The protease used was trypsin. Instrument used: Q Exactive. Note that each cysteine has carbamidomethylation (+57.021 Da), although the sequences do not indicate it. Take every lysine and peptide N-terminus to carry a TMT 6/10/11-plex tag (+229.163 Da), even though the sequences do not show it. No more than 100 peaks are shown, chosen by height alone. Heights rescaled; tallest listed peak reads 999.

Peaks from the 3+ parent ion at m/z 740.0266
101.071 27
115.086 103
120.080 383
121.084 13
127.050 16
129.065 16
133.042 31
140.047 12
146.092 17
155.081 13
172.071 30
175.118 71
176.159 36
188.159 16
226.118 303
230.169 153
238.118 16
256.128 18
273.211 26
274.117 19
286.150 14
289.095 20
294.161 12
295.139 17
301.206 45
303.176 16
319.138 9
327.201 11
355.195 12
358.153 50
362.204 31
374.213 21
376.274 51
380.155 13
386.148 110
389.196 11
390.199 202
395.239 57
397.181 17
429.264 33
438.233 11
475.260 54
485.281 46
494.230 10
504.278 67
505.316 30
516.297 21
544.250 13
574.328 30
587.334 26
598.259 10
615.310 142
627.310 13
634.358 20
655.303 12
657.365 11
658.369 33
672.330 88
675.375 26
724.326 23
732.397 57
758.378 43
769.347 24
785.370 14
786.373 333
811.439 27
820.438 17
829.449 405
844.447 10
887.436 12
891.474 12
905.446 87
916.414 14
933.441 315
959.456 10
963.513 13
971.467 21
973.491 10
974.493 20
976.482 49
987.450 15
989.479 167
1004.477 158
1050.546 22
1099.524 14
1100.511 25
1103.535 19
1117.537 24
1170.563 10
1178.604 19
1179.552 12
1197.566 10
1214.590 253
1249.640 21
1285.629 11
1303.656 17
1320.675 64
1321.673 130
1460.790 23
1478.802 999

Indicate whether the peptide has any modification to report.
The answer is no.

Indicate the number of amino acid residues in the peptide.
18 residues.

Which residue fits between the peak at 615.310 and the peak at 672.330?
Taking the difference yields 57.020, in agreement with glycine (G), residue mass 57.021.

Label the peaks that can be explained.
y1+ +R: 175.118
y2+ +Q: 303.176
y3+ +A: 374.213
y4+ +T: 475.260
y5+ +V: 574.328
y6+ +T: 675.375
y7+ +G: 732.397
y8+ +P: 829.449
y9+ +C: 989.479
y10+ +Q: 1117.537
y11+ +P: 1214.590
y12+ +A: 1285.629
b1+ +C: 390.199
b3+ +PQ: 615.310
b4+ +G: 672.330
b5+ +N: 786.373
b6+ +F: 933.441
b7+ +A: 1004.477
y2-NH3+: 286.150
y6-H2O+: 657.365
y8-H2O+: 811.439
y9-H2O+: 971.467
y10-H2O+: 1099.524
y10-NH3+: 1100.511
y11-NH3+: 1197.566
b4-NH3+: 655.303
b5-NH3+: 769.347
b6-NH3+: 916.414
b7-NH3+: 987.450
a1+: 362.204
a5+: 758.378
a6+: 905.446
a7+: 976.482
internal PG: 155.081
internal GN: 172.071
internal PQ: 226.118
internal PGT-H2O: 238.118
internal PGT: 256.128
internal QC: 289.095
internal GNF: 319.138
internal PGTV: 355.195
internal PQC: 386.148
internal PQGN: 397.181
internal PQGNF: 544.250
imm(Q): 101.071
imm(F): 120.080
imm(C(cam)): 133.042
cleaved tag: 230.169
imm(F) isotope: 121.084

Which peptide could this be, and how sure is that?
CPQGNFAPQCPGTVTAQR (firm)

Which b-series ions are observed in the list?
b1, b3, b4, b5, b6 and b7.

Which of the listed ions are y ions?
y1, y2, y3, y4, y5, y6, y7, y8, y9, y10, y11 and y12.

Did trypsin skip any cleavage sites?
Count: 0.